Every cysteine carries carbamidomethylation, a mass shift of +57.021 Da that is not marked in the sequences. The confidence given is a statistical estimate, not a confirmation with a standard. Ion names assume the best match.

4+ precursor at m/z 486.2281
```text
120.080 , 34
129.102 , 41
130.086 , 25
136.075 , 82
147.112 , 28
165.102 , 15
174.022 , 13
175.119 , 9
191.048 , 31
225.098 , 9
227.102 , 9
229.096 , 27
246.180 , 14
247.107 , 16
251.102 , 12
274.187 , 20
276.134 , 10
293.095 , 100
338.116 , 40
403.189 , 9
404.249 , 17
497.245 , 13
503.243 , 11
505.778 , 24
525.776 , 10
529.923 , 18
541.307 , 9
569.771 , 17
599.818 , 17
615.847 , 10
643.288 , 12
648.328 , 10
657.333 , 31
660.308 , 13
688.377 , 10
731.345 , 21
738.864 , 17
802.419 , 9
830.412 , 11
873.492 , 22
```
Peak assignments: 120.080 imm(F) | 129.102 y1-H2O | 130.086 y1-NH3 | 136.075 imm(Y) | 147.112 y1 | 191.048 b1 | 246.180 y2 | 276.134 internal FQ | 338.116 b2 | 404.249 y4 | 505.778 y9++ | 541.307 y5 | 599.818 y11++ | 648.328 y12-H2O++ | 657.333 y12++ | 688.377 y6 | 738.864 y13++ | 873.492 y8
Proposed peptides:
- (carb)-M(ox)FQYDSTHGKFHGTVK (99%)
Modified residues: carbamylation on the N-terminus and oxidation on M1 | Chemical formula: C86H124N24O26S | Calculated mass: 1940.8839 Da | Mass error: -0.3 ppm | Explained intensity: 55% | Bond coverage: 12 of 15 | From protein: Glyceraldehyde-3-phosphate dehydrogenase (GAPDH, P04406) | Protein positions: 46-61 | Organism: Homo sapiens | Observed mass: 1940.883 Da | Order taken from the database: S6-T7, G9-K10, G13-T14

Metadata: Sample species: Homo sapiens. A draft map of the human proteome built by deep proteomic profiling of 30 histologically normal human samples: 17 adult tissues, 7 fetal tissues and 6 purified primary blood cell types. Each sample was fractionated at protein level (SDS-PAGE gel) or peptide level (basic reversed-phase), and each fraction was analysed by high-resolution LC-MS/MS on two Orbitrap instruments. Sample details: clinical group: histologically normal; time: fetal; material: testis; extract: basic reversed-phase peptide fractionation; method: basic reversed-phase fractionation, LTQ Orbitrap Elite; fraction: 08. Fragment ions were generated by HCD.